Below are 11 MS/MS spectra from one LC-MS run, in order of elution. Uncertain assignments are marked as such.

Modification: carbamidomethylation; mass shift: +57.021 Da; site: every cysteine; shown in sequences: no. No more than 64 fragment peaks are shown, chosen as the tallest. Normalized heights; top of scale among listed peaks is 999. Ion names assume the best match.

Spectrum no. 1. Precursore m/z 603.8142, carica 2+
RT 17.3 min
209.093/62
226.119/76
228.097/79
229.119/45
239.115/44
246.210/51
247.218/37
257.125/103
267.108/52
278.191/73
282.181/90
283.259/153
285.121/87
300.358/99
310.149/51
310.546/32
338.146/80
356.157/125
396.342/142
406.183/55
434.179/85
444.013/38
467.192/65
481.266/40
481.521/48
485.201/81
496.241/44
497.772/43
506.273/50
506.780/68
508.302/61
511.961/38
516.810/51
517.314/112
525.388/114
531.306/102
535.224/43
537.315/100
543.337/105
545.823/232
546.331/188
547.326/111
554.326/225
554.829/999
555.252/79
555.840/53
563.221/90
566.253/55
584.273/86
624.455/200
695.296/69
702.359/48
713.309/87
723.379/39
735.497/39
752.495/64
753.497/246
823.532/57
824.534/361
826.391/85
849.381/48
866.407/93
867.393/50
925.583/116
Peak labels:
554.829  p-H3PO4++
824.534  y7
753.497  y6
624.455  y5
283.259  y2
396.342  y3
356.157  b5-H3PO4
925.583  y8
525.388  y4
713.309  b8-H3PO4
285.121  b4-H3PO4
584.273  b7-H3PO4
826.391  b9-H3PO4
485.201  b6-H3PO4
246.210  internal LK[+4.0251]
229.119  internal EV
Proposed peptides:
- GS[+79.9663]GTAEVELK[+4.0251]K[+4.0251] (prob. 95%)

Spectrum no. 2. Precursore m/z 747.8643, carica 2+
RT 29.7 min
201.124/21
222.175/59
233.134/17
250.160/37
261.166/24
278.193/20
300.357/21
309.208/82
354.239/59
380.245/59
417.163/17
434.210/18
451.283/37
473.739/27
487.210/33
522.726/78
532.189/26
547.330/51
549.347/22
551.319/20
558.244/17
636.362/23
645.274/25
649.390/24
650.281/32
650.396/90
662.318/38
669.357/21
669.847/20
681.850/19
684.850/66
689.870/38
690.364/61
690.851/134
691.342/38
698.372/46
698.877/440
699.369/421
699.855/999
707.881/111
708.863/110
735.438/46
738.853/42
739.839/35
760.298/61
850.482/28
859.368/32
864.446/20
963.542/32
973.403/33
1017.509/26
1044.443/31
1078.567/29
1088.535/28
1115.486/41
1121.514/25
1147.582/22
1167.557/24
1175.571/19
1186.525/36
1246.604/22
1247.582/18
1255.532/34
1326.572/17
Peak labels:
698.877  p-H3PO4++
309.208  y3
522.726  b9++
760.298  b6
222.175  y2
380.245  y4
735.438  y8
738.853  p-H2O++
1115.486  b10
662.318  b6-H3PO4
451.283  y5
250.160  b2
1186.525  b11
1255.532  b12-H2O
487.210  b8++
973.403  b8
859.368  b7
963.542  y10
1044.443  b9
1078.567  y11
1088.535  b11-H3PO4
473.739  b9-H3PO4++
532.189  b4
1017.509  b10-H3PO4
645.274  b5
636.362  y7
1147.582  y12-H3PO4
1246.604  b13-H3PO4
1175.571  b12-H3PO4
434.210  b4-H3PO4
233.134  b2-NH3
417.163  b3
1326.572  b13-H2O
558.244  b10++
Proposed peptides:
- SR[+6.0201]S[+79.9663]DIDVNAAASAK[+4.0251] (prob. 95%)

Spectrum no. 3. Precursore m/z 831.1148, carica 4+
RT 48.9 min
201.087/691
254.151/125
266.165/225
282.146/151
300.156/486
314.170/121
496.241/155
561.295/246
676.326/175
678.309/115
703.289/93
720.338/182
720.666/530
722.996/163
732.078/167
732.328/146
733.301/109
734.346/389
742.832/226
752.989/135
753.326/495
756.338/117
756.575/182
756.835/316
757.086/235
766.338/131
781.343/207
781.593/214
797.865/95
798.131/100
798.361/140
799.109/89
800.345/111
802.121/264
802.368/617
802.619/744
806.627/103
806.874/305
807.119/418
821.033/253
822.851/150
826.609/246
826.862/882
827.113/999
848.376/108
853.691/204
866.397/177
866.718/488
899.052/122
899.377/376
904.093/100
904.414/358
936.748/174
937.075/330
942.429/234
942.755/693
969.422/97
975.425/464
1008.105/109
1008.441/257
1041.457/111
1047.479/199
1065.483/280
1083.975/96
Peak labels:
827.113  p-NH3++++ 13C
826.862  p-NH3++++
201.087  b2
300.156  b3
975.425  b17-H2O++
807.119  p-H3PO4++++ 13C2
937.075  y24+++ 13C
806.874  p-H3PO4++++ 13C
1065.483  b10
1008.441  y26+++ 13C
561.295  y5
826.609  p-H2O++++
266.165  y2
1047.479  b10-H2O
676.326  y6
936.748  y24+++
496.241  b5-H2O
282.146  b3-H2O
798.361  b14++ 13C
752.989  y19+++
899.052  y23+++
314.170  internal VVD
733.301  b19+++
1008.105  y26+++
848.376  y8
806.627  p-H3PO4++++
797.865  b14++
Proposed peptides:
- EAVVDLHADDSR[+6.0201]IS[+79.9663]EDETER[+6.0201]NGDDGTHDK[+4.0251] (prob. 40%)
- EAVVDLHADDS[+79.9663]R[+6.0201]ISEDETER[+6.0201]NGDDGTHDK[+4.0251] (prob. 35%)
- EAVVDLHADDSR[+6.0201]ISEDET[+79.9663]ER[+6.0201]NGDDGTHDK[+4.0251] (prob. 10%)

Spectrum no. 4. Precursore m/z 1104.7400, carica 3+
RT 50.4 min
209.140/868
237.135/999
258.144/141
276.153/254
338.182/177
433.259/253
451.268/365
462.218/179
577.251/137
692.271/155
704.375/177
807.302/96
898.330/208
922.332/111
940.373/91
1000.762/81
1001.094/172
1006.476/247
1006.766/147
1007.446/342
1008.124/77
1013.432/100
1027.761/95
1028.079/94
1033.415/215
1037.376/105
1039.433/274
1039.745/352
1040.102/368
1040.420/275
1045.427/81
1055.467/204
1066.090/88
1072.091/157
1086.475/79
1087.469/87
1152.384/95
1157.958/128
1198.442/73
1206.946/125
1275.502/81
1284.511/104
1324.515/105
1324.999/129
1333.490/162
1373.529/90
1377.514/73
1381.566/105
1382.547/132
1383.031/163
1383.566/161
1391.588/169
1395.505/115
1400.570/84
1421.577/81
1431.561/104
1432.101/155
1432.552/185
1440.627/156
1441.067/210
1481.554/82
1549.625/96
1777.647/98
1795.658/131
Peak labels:
237.135  b2
209.140  a2
451.268  b4
276.153  y2
433.259  b4-H2O
898.330  y16++
462.218  y4
704.375  b7-H3PO4
338.182  b3
1072.091  p-H3PO4+++
692.271  y6
258.144  y2-H2O
577.251  y5
1795.658  y16
1206.946  y21-H3PO4++
1395.505  y12
922.332  y8
1777.647  y16-H2O
807.302  y7
1152.384  y10
1377.514  y12-H2O
Proposed peptides:
- HVTLPSS[+79.9663]PRS[+79.9663]NT[+79.9663]PMGDKDDDDDDDADEK (prob. 70%)
- HVTLPS[+79.9663]SPRS[+79.9663]NT[+79.9663]PMGDKDDDDDDDADEK (prob. 5%)

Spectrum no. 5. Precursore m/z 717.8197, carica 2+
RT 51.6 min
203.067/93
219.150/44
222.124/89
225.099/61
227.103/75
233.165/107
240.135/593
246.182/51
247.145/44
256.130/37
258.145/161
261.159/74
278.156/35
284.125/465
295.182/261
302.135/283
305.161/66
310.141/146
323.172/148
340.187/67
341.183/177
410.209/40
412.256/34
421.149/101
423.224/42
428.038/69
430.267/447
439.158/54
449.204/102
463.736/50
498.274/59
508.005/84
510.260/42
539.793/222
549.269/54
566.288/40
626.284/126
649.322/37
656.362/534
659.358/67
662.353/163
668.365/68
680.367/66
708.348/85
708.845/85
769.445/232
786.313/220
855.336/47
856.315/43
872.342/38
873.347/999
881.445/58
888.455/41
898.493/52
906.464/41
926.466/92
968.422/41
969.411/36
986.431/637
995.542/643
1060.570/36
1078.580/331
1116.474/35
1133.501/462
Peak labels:
873.347  y7
986.431  y8
284.125  b3-H2O
1133.501  y9
302.135  b3
295.182  y2
786.313  y6
626.284  y5
233.165  internal FL-CO
449.204  b4
203.067  b2
261.159  internal FL
855.336  y7-H2O
219.150  internal VF-CO
247.145  internal VF
856.315  y7-NH3
968.422  y8-H2O
410.209  y3
649.322  b6
969.411  y8-NH3
278.156  y2-NH3
1116.474  y9-NH3
Proposed peptides:
- DSVFLSCSEDNR[+6.0201] (prob. 99%)

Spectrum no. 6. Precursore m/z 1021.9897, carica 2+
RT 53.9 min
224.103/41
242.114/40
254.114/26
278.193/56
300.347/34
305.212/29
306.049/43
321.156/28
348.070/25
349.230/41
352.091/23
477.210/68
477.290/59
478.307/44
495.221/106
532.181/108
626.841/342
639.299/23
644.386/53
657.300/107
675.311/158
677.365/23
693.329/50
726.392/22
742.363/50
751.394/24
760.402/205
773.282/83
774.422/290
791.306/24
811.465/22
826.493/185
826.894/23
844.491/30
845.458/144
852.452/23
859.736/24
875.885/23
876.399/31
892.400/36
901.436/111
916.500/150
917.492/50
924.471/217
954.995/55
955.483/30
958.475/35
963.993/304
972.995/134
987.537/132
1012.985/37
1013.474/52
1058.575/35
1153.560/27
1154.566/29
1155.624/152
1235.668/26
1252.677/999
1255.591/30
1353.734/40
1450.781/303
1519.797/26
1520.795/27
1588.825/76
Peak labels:
1252.677  y13
626.841  y13++
1450.781  y15
774.422  y7
760.402  y16-H3PO4++
1155.624  y12
916.500  y9
845.458  y8
972.995  p-H3PO4++
987.537  y10
901.436  y18++
495.221  b6-H3PO4
773.282  b8-H2O
477.290  y4
278.193  y2
1013.474  p-NH3++
693.329  b8-H3PO4
224.103  b3-H2O
349.230  y3
1353.734  y14
242.114  b3
1012.985  p-H2O++
958.475  b11-H3PO4
1058.575  y11
321.156  b4-H2O
1520.795  y16-H3PO4 13C
1235.668  y13-NH3
1519.797  y16-H3PO4
791.306  b8
677.365  y6
852.452  y18-H3PO4++
352.091  internal PSS[+79.9663]
Proposed peptides:
- GPSPSS[+79.9663]PTPPAAAAPAEQAPR[+6.0201] (prob. 95%)

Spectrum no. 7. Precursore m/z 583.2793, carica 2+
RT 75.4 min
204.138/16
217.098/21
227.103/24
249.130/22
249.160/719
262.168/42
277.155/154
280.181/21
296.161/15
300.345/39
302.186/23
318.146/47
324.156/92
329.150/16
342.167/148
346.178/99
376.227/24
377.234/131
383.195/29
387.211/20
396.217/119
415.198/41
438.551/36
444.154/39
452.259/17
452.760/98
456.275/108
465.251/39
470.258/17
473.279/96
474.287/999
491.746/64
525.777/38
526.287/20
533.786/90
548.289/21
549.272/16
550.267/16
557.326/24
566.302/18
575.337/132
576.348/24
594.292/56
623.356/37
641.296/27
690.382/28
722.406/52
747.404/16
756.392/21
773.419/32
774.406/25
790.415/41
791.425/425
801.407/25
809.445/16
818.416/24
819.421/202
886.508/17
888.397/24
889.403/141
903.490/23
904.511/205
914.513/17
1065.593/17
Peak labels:
474.287  y4
249.160  a2
791.425  y7-H3PO4
904.511  y8-H3PO4
277.155  b2
889.403  y7
575.337  y5
377.234  y3
396.217  y7-H3PO4++
456.275  y4-H2O
346.178  b3-H3PO4
452.760  y8-H3PO4++
324.156  internal PPE
594.292  b5-H3PO4
722.406  y6
262.168  y2-H2O
444.154  b3
227.103  internal PE
557.326  y5-H2O
280.181  y2
296.161  internal TPP
Proposed peptides:
- YLS[+79.9663]FTPPEK[+4.0251] (prob. 99%)

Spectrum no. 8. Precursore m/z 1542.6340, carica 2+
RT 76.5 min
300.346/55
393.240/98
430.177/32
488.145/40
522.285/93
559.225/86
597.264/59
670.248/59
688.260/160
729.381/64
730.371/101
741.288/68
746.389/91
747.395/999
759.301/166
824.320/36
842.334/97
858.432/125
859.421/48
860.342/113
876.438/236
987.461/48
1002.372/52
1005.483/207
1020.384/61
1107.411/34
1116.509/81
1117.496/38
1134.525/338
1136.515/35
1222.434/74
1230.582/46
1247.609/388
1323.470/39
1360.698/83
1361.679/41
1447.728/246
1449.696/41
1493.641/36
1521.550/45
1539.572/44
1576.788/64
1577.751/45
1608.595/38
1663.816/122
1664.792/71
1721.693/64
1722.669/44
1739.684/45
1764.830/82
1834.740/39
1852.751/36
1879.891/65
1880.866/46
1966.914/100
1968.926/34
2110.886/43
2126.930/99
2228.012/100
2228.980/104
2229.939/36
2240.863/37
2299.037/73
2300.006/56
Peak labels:
747.395  y6
1247.609  y10
1134.525  y9
1447.728  y12
876.438  y7
1005.483  y8
759.301  b7-H3PO4
688.260  b6-H3PO4
858.432  y7-H2O
1663.816  y14
860.342  b8-H3PO4
730.371  y6-NH3
1966.914  y17
2228.012  y19
2126.930  y18
393.240  y3
522.285  y4
559.225  b5-H3PO4
1360.698  y11
1764.830  y15
1116.509  y9-H2O
1222.434  b11-H3PO4
2299.037  y20
1879.891  y16
1576.788  y13
729.381  y6-H2O
1020.384  b9-H3PO4
597.264  internal PQENQ
859.421  y7-NH3
987.461  y8-H2O
1230.582  y10-NH3
1739.684  b16-H3PO4
1539.572  b14-H3PO4
1323.470  b12-H3PO4
1117.496  y9-NH3
1493.641  p-H3PO4++
1852.751  b17-H3PO4
1107.411  b10-H3PO4
430.177  b4-H3PO4
Proposed peptides:
- SIS[+79.9663]CEEATCSDTSESILEEEPQENQK[+4.0251] (prob. 70%)
- S[+79.9663]ISCEEATCSDTSESILEEEPQENQK[+4.0251] (prob. 25%)

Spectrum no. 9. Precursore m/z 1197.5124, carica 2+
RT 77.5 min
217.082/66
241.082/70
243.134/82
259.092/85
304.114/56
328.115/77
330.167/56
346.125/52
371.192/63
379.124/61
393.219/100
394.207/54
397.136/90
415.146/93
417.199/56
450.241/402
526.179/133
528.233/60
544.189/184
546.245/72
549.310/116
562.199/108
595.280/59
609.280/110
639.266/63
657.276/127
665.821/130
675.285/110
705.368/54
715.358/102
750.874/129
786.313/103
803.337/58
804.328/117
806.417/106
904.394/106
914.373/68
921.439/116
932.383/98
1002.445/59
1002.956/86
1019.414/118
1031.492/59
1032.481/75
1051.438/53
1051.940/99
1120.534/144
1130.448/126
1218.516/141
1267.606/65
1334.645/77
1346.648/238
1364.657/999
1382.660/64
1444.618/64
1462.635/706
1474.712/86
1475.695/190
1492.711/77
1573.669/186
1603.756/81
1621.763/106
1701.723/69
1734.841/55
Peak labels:
1364.657  y13-H3PO4
1462.635  y13
450.241  y4
1573.669  b14-H2O
544.189  b5-H2O
1120.534  y11-H3PO4
1218.516  y11
657.276  b6-H2O
1130.448  y10-NH3
1019.414  y9
804.328  b7
921.439  y9-H3PO4
549.310  y5
675.285  b6
562.199  b5
806.417  y8-H3PO4
1621.763  y15-H3PO4
904.394  y8
786.313  b7-H2O
393.219  y3
932.383  b8
415.146  b4-H2O
259.092  b2
243.134  internal EL
1492.711  y14-H3PO4
328.115  b3-H2O
241.082  b2-H2O
1701.723  y15-H2O
914.373  b8-H2O
217.082  internal ES
1267.606  y12-H3PO4
1444.618  y13-H2O
371.192  internal LEQ
803.337  y7
304.114  internal ESS
330.167  internal SEL
417.199  internal SSEL
1734.841  y16-H3PO4
705.368  y7-H3PO4
346.125  b3
Proposed peptides:
- EESSELEQPFAQDTS[+79.9663]SVGPDR[+6.0201] (prob. 60%)
- EESSELEQPFAQDTSS[+79.9663]VGPDR[+6.0201] (prob. 40%)

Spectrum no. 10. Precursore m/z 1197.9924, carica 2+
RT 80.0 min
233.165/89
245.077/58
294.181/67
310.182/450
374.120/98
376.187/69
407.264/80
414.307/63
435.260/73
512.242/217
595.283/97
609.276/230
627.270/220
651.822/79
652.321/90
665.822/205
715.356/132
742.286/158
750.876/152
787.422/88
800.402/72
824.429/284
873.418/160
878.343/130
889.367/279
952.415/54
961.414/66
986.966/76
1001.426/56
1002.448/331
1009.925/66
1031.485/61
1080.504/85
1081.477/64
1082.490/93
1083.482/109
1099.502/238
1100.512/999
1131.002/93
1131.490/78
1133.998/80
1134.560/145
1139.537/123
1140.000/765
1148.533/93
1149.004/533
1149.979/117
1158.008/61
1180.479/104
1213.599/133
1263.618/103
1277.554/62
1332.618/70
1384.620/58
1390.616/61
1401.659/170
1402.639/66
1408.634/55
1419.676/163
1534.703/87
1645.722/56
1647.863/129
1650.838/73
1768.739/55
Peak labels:
1149.004  p-H3PO4++
310.182  y2
1002.448  y8
889.367  y7
627.270  y5
512.242  y4
1419.676  y12-H3PO4
1134.560  y9
878.343  b7
1263.618  y10
374.120  internal DEE
233.165  a2
1534.703  y13-H3PO4
1332.618  y11-H3PO4
376.187  b3
961.414  y16-H3PO4++
1408.634  b12-H3PO4
1768.739  b14
Proposed peptides:
- LFDEEEDSS[+79.9663]EK[+4.0251]LFDDSDER[+6.0201] (prob. 75%)
- LFDEEEDS[+79.9663]SEK[+4.0251]LFDDSDER[+6.0201] (prob. 25%)

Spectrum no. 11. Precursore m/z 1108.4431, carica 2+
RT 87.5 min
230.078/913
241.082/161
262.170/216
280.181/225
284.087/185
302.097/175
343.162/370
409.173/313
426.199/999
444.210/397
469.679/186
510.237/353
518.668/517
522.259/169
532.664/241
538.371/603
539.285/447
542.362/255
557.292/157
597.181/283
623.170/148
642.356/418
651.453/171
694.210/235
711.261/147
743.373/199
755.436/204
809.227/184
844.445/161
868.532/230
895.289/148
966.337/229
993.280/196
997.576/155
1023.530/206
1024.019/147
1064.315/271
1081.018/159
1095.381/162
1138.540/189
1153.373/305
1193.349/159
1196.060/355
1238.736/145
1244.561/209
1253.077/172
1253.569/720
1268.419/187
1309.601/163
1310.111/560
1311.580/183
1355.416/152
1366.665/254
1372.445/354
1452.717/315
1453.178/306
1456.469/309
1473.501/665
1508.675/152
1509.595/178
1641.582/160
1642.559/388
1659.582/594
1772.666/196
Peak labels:
426.199  b4-H2O
230.078  b2
1473.501  y14
1659.582  y15
539.285  b5-H2O
444.210  b4
1642.559  y15-NH3
343.162  b3
1372.445  y13
1456.469  y14-NH3
1153.373  y11-NH3
743.373  b6
1772.666  y16
1641.582  y15-H2O
557.292  b5
1355.416  y13-NH3
Proposed peptides:
- DNLTLWTSDQQDDDGGEGNN plus a sodium ion in place of a proton (+21.982 Da), site not determined (prob. 40%)

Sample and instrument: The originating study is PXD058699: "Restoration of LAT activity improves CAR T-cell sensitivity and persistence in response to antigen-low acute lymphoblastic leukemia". Organism of origin: Homo sapiens. The sample: strain: Jurkat (CD22BBz CAR clone) co-incubated with NALM6; material: cells; time: 15 min co-incubation; extract: phosphopeptides (TiO2 and Fe-NTA enrichment); fraction: high pH fraction 6. Proteins were cut into peptides with trypsin. MS instrument: Q Exactive HF-X | fragmentation: HCD.